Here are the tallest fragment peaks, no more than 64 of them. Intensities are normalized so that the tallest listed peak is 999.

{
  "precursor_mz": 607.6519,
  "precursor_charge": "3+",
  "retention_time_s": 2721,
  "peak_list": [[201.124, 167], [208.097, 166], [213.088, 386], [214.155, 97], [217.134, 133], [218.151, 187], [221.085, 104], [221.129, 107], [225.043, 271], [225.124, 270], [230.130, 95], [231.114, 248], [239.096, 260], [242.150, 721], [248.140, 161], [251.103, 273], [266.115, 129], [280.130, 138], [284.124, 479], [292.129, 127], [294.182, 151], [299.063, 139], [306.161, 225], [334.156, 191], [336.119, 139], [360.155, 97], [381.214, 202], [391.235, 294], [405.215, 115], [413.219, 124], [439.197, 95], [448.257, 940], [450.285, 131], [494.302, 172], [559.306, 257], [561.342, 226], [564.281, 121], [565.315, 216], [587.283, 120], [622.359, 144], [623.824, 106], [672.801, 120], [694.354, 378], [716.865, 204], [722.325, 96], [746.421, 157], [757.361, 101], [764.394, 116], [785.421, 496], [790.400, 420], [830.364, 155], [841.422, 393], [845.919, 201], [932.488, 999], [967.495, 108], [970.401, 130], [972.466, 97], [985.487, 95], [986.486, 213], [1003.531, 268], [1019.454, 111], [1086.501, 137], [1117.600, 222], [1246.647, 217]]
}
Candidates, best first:
- LQFWEK[Carbamidomethyl]GENAIGPFK	moderate
Peak assignments: a2 214.155, b2-NH3 225.124, b2 242.150, y2 294.182, y3 391.235, y4 448.257, y10 2+ 559.306, y5 561.342, y11 2+ 623.824, y12 2+ 716.865, y7 746.421, y13 2+ 790.400, y14-NH3 2+ 845.919, y9 932.488, y10 1117.600, y11 1246.647

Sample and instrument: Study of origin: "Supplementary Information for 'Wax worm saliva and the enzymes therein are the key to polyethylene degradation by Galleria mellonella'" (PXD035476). The material is from Galleria mellonella. Recorded for this sample: material: saliva; time: larva; medium: beeswax. Digestion: trypsin. The measurements were made on Q Exactive HF.